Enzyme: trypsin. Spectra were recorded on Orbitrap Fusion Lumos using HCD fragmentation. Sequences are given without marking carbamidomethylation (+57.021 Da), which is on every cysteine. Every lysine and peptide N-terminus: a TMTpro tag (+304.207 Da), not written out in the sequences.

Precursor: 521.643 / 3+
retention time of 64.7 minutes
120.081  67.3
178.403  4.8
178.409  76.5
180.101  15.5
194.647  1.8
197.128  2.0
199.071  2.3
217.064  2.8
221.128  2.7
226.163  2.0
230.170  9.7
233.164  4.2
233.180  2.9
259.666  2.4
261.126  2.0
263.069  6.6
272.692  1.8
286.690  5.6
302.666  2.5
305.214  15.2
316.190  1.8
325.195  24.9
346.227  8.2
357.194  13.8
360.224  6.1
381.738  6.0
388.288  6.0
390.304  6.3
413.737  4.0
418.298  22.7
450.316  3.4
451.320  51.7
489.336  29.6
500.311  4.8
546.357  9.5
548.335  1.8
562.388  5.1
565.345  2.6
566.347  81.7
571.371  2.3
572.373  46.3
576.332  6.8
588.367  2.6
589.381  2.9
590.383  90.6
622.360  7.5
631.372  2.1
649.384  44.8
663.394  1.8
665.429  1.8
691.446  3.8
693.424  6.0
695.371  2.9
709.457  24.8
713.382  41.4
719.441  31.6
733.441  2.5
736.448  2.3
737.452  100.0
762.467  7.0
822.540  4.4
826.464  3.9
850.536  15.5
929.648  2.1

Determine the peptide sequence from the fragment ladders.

With m/z 521.643 and charge 3+, the precursor has a neutral mass of 1561.907 Da.

Reading the y ions from the C-terminus, with water plus a proton (19.018) as the start:
y1 451.320: +432.302 = K(+304.21)
y2 566.347: +115.027 = D
y3 713.382: +147.035 = M(+15.99)
y4 826.464: +113.082 = L/I
Gap from the last y ion to MH+: 736.45 = residues not identified by this step

Reading the b ions from the N-terminus, with a proton (1.007) as the start:
b1 418.298: +417.291 = L/I with the terminal +304.21
b2 489.336: +71.038 = A
b3 590.383: +101.047 = T
b4 737.452: +147.069 = F
b5 850.536: +113.084 = L/I
From the final b ion to the full peptide (MH+, water subtracted): 694.37 = residues not identified by this step

Record: peptide LATFIM[Oxidation]DK, matched; mass 1561.903 Da, calculated. Caveat: nothing in these steps tells L from I.

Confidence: 99%
Matched peaks:
b4	737.452
b3	590.383
y2	566.347
imm F	120.081
y1	451.320
b3-18	572.373
y3-64	649.384
y3	713.382
b4-18	719.441
b2	489.336
y3-64(2+)	325.195
a4	709.457
b1	418.298
b5	850.536
tag ion	305.214
y3(2+)	357.194
y4-64	762.467
internal M[Oxidation]D	263.069
a1	390.304
y4-64(2+)	381.738
a3	562.388
p-64(3+)	500.311
a5	822.540
y4(2+)	413.737
y4	826.464
y3-18	695.371
internal IM[Oxidation]	261.126
y1(2+)	226.163
y2-18	548.335